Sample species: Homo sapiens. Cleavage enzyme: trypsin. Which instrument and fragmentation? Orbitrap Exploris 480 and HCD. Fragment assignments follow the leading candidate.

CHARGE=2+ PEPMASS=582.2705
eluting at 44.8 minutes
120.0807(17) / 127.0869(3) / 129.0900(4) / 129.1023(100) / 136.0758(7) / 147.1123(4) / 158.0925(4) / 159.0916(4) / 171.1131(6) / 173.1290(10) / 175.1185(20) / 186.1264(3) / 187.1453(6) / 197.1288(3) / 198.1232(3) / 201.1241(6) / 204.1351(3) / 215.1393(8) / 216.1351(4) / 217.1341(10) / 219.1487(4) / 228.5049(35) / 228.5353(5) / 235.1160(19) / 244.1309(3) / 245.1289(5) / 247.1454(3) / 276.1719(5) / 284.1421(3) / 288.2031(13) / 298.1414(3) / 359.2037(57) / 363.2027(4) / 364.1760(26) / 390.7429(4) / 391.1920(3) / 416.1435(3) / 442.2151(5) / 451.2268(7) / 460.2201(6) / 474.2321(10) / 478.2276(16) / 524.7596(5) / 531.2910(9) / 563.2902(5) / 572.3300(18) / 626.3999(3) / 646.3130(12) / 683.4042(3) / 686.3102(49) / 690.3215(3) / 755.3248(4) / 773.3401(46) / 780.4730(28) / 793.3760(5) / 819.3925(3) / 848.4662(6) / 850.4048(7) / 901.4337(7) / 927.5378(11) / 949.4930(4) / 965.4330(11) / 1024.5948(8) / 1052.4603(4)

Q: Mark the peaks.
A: y1 +R at 175.1185, y3 +PS at 359.2037, y4 +D at 474.2321, y6 +PD at 686.3102, y7 +S at 773.3401, y8 +K at 901.4337, y8++ at 451.2268, y9++ +F at 524.7596, b3 +DFK at 391.1920, b4 +S at 478.2276, b6 +PD at 690.3215, y1-NH3 at 158.0925, y2-NH3 at 245.1289, y7-H2O at 755.3248, y8-H2O++ at 442.2151, b4-H2O at 460.2201, a3 at 363.2027, imm F at 120.0807

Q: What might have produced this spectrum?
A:
* DFKSPDDPSR	0.99

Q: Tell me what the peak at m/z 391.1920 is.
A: m/z 391.1920 corresponds to b3, i.e. the first 3 residues (DFK), charge 1+.

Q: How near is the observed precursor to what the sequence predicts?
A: theoretical_mz=582.2700; error=+0.8 ppm.

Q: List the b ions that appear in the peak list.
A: b3, b4 and b6.

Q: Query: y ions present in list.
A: y1, y3, y4, y6, y7, y8 and y9.